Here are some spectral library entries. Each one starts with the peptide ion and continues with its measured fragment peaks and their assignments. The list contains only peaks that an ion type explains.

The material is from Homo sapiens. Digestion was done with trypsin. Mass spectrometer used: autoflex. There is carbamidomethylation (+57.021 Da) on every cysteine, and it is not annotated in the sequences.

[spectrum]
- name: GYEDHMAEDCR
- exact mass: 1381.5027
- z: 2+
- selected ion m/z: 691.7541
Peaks
* 193.092;11.5 "a2"
* 335.147;33.7 "y2"
* 350.133;22.9 "b3"
* 572.700;14.2 "y9-H2O++"
* 579.218;14.1 "y4"
* 581.712;61.4 "y9++"
* 650.252;66.4 "y5"
* 663.250;11.5 "y10++"
* 682.756;66.5 "precursor-H2O++"
* 733.256;34.9 "b6"
* 781.296;100.0 "y6"
* 804.302;21.4 "b7"
* 918.340;14.8 "y7"
* 933.328;14.3 "b8"
* 1033.383;49.7 "y8"
* 1048.364;23.4 "b9"
* 1049.373;26.1 "b9 isotope"
Confidence: 99%

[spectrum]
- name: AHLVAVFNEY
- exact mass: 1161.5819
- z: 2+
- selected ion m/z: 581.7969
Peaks
* 209.103;2.8 "b2"
* 244.091;3.8 "int. NE"
* 284.193;2.5 "int. LVA"
* 293.111;14.1 "y2-H2O"
* 322.186;18.0 "b3"
* 393.257;3.8 "a4"
* 408.139;6.2 "y3-NH3"
* 421.253;25.6 "b4"
* 425.165;3.4 "y3"
* 474.282;2.7 "b5-H2O"
* 492.288;73.8 "b5"
* 555.206;7.5 "y4-NH3"
* 591.358;100.0 "b6"
* 738.426;33.9 "b7"
* 824.479;5.8 "a8"
* 852.470;25.8 "b8"
* 964.488;4.9 "b9-NH3"
* 981.507;8.2 "b9"
Confidence: 99%

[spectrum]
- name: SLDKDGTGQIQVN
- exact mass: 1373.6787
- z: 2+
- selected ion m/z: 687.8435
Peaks
* 228.131;16.4 "int. QV"
* 232.125;19.9 "y2"
* 360.185;21.8 "y3"
* 451.709;37.1 "b9++"
* 508.251;30.6 "b10++"
* 541.256;16.3 "b5-H2O"
* 559.273;15.0 "b5"
* 563.278;25.4 "b11-H2O++"
* 563.774;36.2 "b11-NH3++"
* 572.277;19.0 "b11++"
* 572.783;24.1 "b11++ isotope"
* 612.812;26.3 "b12-H2O++"
* 621.822;27.6 "b12++"
* 699.323;16.9 "b7-H2O"
* 717.345;27.7 "b7"
* 742.375;13.0 "y7-NH3"
* 902.419;100.0 "b9"
* 1015.499;94.3 "b10"
* 1143.563;52.2 "b11"
* 1174.565;14.3 "y11"
Confidence: 99%

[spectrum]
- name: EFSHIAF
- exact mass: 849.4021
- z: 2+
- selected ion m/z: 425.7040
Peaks
* 237.123;5.0 "y2"
* 372.164;19.6 "int. FSH"
* 473.212;5.4 "a4"
* 483.195;100.0 "b4-H2O"
* 487.262;26.7 "y4"
* 501.209;12.0 "b4"
* 574.295;15.4 "y5"
* 596.282;59.1 "b5-H2O"
* 614.287;5.2 "b5"
* 667.318;58.0 "b6-H2O"
* 685.335;9.2 "b6"
Confidence: 98%